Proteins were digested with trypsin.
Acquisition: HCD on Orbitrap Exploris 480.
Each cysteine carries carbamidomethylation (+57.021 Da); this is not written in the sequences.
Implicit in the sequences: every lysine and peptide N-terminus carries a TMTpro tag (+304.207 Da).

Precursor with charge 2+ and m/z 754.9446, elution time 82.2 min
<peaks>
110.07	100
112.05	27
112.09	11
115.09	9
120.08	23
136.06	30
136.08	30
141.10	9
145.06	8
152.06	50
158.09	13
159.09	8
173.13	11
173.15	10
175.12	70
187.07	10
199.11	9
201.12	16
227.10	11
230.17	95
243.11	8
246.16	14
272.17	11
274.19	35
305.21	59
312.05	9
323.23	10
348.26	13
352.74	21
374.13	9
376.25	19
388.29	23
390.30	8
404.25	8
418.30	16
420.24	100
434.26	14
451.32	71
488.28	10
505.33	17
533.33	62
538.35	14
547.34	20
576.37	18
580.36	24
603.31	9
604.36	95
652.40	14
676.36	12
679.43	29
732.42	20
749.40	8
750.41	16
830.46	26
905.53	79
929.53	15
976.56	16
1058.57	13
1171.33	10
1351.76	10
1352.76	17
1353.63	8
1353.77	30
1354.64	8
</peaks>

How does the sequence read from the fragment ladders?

The precursor, m/z 754.9446 with charge state 2+, has neutral mass 1507.875 Da.

y-ion ladder, read starting at the C-terminus, from H2O plus a proton (19.018):
y1 451.32: +432.30 = K(+304.21)
y2 580.36: +129.04 = E
y3 679.43: +99.07 = V
y5 905.53: +226.10 = a gap (could be E + P, in either order)
y6 976.56: +71.03 = A
From the last y ion to the intact peptide (MH+): 532.32 = a gap (could be D + L/I, or E + V, after taking off the terminal +304.21, in either order)

Reading from the N-terminal end, the b series starts at a proton (1.007):
b1 420.24: +419.23 = D with the terminal +304.21
b2 533.33: +113.09 = L/I
b3 604.36: +71.03 = A
b5 830.46: +226.10 = a gap (could be E + P, in either order)
b6 929.53: +99.07 = V
b7 1058.57: +129.04 = E
Delta (MH+ - H2O - last b): 432.30 = K(+304.21)

Putting the steps together: DLA[226.10 Da]VEK. This is not a full sequence. L stands for leucine or isoleucine, which have the same mass.

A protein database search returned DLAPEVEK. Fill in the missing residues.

Gap 226.10 -> PE (226.095)
The whole peptide comes to 1507.874 Da, against 1507.875 measured.

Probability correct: 99%
Ions assigned:
451.32  y1
580.36  y2
679.43  y3
905.53  y5
976.56  y6
420.24  b1
533.33  b2
604.36  b3
830.46  b5
929.53  b6
1058.57  b7
505.33  a2
576.37  a3
305.21  intact tag